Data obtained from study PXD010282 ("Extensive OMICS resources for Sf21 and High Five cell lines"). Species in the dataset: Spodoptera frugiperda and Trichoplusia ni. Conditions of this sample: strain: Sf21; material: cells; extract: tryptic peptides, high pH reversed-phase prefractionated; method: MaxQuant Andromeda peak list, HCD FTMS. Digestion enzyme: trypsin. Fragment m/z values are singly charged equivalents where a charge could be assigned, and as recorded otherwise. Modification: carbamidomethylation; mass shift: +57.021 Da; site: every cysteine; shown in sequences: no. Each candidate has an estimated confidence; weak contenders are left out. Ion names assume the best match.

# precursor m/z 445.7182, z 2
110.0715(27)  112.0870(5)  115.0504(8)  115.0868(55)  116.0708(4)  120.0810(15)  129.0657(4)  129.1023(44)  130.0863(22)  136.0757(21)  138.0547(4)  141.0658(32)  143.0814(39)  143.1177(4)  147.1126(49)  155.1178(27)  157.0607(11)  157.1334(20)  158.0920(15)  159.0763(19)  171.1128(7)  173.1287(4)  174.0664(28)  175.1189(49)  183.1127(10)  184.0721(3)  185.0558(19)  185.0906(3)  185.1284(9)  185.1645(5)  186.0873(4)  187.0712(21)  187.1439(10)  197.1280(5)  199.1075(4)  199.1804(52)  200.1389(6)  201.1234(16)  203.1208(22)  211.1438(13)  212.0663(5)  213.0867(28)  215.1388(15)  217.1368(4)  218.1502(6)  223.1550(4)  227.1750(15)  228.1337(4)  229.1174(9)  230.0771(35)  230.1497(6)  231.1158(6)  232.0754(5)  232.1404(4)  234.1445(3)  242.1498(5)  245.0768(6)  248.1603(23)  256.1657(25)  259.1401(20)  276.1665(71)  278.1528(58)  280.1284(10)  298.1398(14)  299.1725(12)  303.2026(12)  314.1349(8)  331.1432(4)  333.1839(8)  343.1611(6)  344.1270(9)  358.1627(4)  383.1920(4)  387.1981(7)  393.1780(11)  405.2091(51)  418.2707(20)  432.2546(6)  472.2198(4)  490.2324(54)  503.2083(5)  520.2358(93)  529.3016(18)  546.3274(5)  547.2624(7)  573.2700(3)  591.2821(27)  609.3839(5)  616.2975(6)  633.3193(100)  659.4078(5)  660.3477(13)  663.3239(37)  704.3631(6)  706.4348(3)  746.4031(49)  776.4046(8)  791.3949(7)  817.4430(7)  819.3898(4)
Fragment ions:
147.1126  y1 +K
278.1528  y2 +M
393.1780  y3 +D
490.2324  y4 +P
591.2821  y5 +T
704.3631  y6 +L
819.3898  y7 +D
187.0712  b2 +AD
129.1023  y1-H2O
130.0863  y1-NH3
472.2198  y4-H2O
573.2700  y5-H2O
383.1920  b4-H2O
159.0763  a2
Putative peptide: ADLTPDMK [almost certain, 99%]
Formula: C37H63N9O14S | Error: +0.4 ppm | Bond coverage: 7 of 7 | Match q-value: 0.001 | Protein: GTPase-GDP dissociation stimulator vimar (LOC118282475, A0A2H1VCX0) | Taxon: Spodoptera frugiperda | Stretches of unproven order: none